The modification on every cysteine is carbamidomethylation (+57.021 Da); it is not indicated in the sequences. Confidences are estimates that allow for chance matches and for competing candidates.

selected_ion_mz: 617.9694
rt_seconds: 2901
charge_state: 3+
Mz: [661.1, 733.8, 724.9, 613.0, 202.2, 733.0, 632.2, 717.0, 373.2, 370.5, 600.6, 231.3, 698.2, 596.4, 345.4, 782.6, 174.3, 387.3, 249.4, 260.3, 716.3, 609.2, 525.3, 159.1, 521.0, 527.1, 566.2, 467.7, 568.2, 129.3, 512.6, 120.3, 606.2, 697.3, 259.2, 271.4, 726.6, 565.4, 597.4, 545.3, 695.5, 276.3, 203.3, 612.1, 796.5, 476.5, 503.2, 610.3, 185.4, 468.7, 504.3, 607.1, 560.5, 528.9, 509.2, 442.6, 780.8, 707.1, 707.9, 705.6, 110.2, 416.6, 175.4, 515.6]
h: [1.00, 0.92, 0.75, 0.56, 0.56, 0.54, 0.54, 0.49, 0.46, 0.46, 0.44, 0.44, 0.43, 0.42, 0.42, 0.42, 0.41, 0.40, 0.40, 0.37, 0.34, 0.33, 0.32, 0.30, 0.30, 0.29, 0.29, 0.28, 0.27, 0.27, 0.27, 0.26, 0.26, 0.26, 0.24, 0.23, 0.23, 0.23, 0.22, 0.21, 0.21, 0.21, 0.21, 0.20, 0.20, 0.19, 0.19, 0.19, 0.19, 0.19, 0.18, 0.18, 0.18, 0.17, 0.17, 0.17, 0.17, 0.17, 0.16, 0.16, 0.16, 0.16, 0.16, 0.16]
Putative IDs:
1. NSSVAMGASLAHSEYSLK (confident, 99%)
Elemental formula: C78H126N22O28S
Calculated mass: 1850.8833 Da
Precursor error: +1.7 ppm
Matched intensity: 16%
Backbone bonds with an ion: 7 of 17
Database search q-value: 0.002
Source protein: Copper homeostasis protein cutC homolog (Cutc, Q9D8X1)
Residues: 236-253
Organism: Mus musculus
Measured neutral mass: 1850.886 Da
Fragment assignments: 110.2 = imm H, 202.2 = b2+, 260.3 = y2+, 568.2 = y10++, 612.1 = prec-H2O+++, 632.2 = y12++, 697.3 = y13++, 733.0 = y14++, 782.6 = y15++

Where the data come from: The sample under study is from Mus musculus. Recorded for this sample: material: retina; genotype: RhoP23H/WT heterozygous; health: retinitis pigmentosa model (autosomal dominant). Protease used: trypsin. Recorded with HCD fragmentation (instrument: Orbitrap Fusion Lumos). Fragment masses are of low resolution, good to about 0.5 m/z.